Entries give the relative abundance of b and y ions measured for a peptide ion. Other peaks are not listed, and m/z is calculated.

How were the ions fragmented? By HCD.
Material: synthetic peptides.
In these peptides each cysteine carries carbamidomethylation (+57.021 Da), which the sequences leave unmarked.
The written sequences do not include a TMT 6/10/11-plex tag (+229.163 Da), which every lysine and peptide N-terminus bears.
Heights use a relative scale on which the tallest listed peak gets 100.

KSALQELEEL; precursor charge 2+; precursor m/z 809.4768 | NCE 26
BEGIN PEAKS
132.1019, 11 <y1>
261.1445, 7 <y2>
390.1871, 6 <y3>
493.8236, 35 <b5++>
503.2711, 3 <y4>
558.3448, 100 <b6++>
587.4281, 13 <b1>
614.8869, 67 <b7++>
632.3137, 2 <y5>
674.4601, 4 <b2>
679.4082, 92 <b8++>
743.9295, 47 <b9++>
760.3723, 2 <y6>
858.5813, 14 <b4>
986.6399, 11 <b5>
1115.6825, 9 <b6>
1357.8091, 3 <b8>
END PEAKS

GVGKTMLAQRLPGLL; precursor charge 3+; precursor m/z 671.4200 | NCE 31
BEGIN PEAKS
132.1019, 18 <y1>
245.1860, 18 <y2>
287.1917, 12 <b1>
386.2601, 22 <b2>
399.2602, 100 <y4>
400.7733, 33 <b4++>
451.2972, 33 <b5++>
512.3442, 20 <y5>
516.8174, 88 <b6++>
573.3595, 92 <b7++>
608.8781, 59 <b8++>
668.4454, 10 <y6>
750.9579, 27 <b10++>
785.4893, 18 <y12++>
796.5040, 18 <y7>
807.4999, 27 <b11++>
813.9999, 39 <y13++>
863.5342, 20 <y14++>
867.5411, 27 <y8>
884.5370, 8 <b13++>
941.0790, 10 <b14++>
980.6251, 22 <y9>
1111.6656, 14 <y10>
1212.7133, 8 <y11>
END PEAKS

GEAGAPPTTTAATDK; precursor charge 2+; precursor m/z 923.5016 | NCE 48
BEGIN PEAKS
287.1917, 23 <b1>
376.2757, 50 <y1>
416.2343, 58 <b2>
487.2714, 44 <b3>
491.3027, 10 <y2>
544.2928, 100 <b4>
592.3503, 11 <y3>
615.3300, 36 <b5>
616.3402, 6 <y10++>
663.3875, 9 <y4>
712.3827, 3 <b6>
734.4246, 7 <y5>
835.4723, 3 <y6>
910.4832, 1 <b8>
936.5200, 3 <y7>
1134.6204, 2 <y9>
END PEAKS

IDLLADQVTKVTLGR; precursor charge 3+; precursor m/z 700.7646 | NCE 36
BEGIN PEAKS
232.1404, 6 <y2>
343.2543, 16 <b1>
345.2245, 4 <y3>
446.2722, 10 <y4>
451.8029, 3 <y6++>
458.2812, 45 <b2>
502.3267, 9 <y7++>
545.3406, 8 <y5>
551.8609, 6 <y8++>
571.3653, 25 <b3>
615.8902, 100 <y9++>
673.4037, 9 <y10++>
684.4493, 30 <b4>
708.9222, 11 <y11++>
755.4865, 16 <b5>
765.4643, 12 <y12++>
778.4766, 14 <b10++>
822.0063, 36 <y13++>
828.0108, 11 <b11++>
870.5134, 64 <b6>
878.5347, 8 <b12++>
879.5198, 26 <y14++>
902.5984, 5 <y6>
935.0767, 4 <b13++>
963.5874, 18 <b14++>
998.5720, 13 <b7>
1003.6461, 15 <y7>
1097.6404, 5 <b8>
1102.7146, 6 <y8>
1198.6881, 2 <b9>
1230.7732, 5 <y9>
1345.8000, 5 <y10>
1416.8372, 7 <y11>
1529.9213, 3 <y12>
END PEAKS

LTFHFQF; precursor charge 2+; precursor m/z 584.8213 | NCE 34
BEGIN PEAKS
166.0863, 3 <y1>
294.1448, 11 <y2>
343.2543, 4 <b1>
364.7183, 100 <b4++>
438.2525, 34 <b5++>
441.2133, 2 <y3>
444.3019, 11 <b2>
502.2818, 37 <b6++>
578.2722, 3 <y4>
591.3704, 72 <b3>
728.4293, 56 <b4>
875.4977, 18 <b5>
END PEAKS

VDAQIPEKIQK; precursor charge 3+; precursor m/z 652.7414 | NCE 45
BEGIN PEAKS
329.2386, 23 <b1>
376.2757, 29 <y1>
444.2656, 82 <b2>
487.8418, 6 <y4++>
504.3343, 30 <y2>
515.3027, 50 <b3>
552.3631, 1 <y5++>
600.8895, 19 <y6++>
617.4184, 18 <y3>
643.3613, 100 <b4>
657.4315, 3 <y7++>
670.4030, 6 <b8++>
756.4453, 28 <b5>
756.9793, 1 <y9++>
814.4928, 2 <y10++>
853.4981, 1 <b6>
974.6763, 4 <y4>
982.5406, 4 <b7>
1103.7189, 2 <y5>
1200.7716, 15 <y6>
1313.8557, 1 <y7>
END PEAKS

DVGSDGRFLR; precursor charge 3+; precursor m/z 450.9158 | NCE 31
BEGIN PEAKS
175.1190, 15 <y1>
288.2030, 3 <y2>
324.7007, 100 <y5++>
345.1971, 9 <b1>
382.2141, 1 <y6++>
435.2714, 14 <y3>
444.2656, 6 <b2>
454.2408, 2 <y8++>
458.7379, 5 <b7++>
501.2870, 9 <b3>
503.7751, 19 <y9++>
532.2722, 2 <b8++>
588.3190, 7 <b4>
588.8141, 5 <b9++>
648.3940, 1 <y5>
703.3460, 48 <b5>
760.3675, 1 <b6>
END PEAKS

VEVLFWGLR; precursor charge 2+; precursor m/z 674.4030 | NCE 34
BEGIN PEAKS
175.1190, 100 <y1>
288.2030, 4 <y2>
329.2386, 70 <b1>
345.2245, 15 <y3>
458.2812, 72 <b2>
531.3038, 21 <y4>
557.3496, 51 <b3>
670.4337, 93 <b4>
678.3722, 23 <y5>
791.4563, 24 <y6>
817.5021, 91 <b5>
890.5247, 38 <y7>
1003.5814, 17 <b6>
1019.5673, 64 <y8>
1060.6029, 45 <b7>
1173.6869, 20 <b8>
END PEAKS

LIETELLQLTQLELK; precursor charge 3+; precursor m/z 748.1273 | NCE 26
BEGIN PEAKS
376.2757, 72 <y1>
430.2762, 6 <y5++>
456.3383, 3 <b2>
480.8000, 5 <y6++>
489.3598, 59 <y2>
618.4024, 100 <y3>
731.4865, 71 <y4>
815.4712, 30 <b5>
859.5450, 31 <y5>
928.5552, 67 <b6>
960.5927, 42 <y6>
1041.6393, 48 <b7>
1073.6768, 14 <y7>
1169.6979, 36 <b8>
1201.7354, 8 <y8>
1282.7820, 16 <b9>
1383.8296, 8 <b10>
END PEAKS

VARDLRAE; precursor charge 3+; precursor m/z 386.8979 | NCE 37
BEGIN PEAKS
148.0604, 25 <y1>
219.0975, 12 <y2>
278.6920, 12 <b3++>
329.2386, 63 <b1>
336.2055, 85 <b4++>
375.1987, 19 <y3>
392.7476, 19 <b5++>
400.2757, 36 <b2>
415.7276, 18 <y7++>
488.2827, 100 <y4>
603.3097, 43 <y5>
784.4879, 7 <b5>
END PEAKS

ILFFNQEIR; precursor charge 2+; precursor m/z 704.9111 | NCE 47
BEGIN PEAKS
175.1190, 100 <y1>
288.2030, 81 <y2>
330.1772, 1 <y5++>
343.2543, 96 <b1>
417.2456, 5 <y3>
456.3383, 89 <b2>
477.2456, 2 <y7++>
545.3042, 6 <y4>
603.4067, 76 <b3>
659.3471, 7 <y5>
750.4752, 22 <b4>
806.4155, 9 <y6>
864.5181, 15 <b5>
953.4839, 8 <y7>
992.5767, 3 <b6>
1066.5680, 11 <y8>
1121.6193, 1 <b7>
1234.7034, 2 <b8>
END PEAKS